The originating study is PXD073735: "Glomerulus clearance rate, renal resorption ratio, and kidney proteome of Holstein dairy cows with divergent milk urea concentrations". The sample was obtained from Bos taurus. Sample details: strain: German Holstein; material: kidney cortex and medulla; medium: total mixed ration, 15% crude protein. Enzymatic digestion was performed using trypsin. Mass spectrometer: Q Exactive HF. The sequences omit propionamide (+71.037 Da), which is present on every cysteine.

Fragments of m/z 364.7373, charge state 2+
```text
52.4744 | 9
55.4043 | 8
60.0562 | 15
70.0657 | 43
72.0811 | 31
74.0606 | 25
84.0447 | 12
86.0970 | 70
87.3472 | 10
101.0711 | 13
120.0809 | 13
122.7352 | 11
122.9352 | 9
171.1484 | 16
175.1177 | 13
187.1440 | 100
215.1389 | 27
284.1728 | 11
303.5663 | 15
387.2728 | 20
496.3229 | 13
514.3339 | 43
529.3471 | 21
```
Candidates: unassigned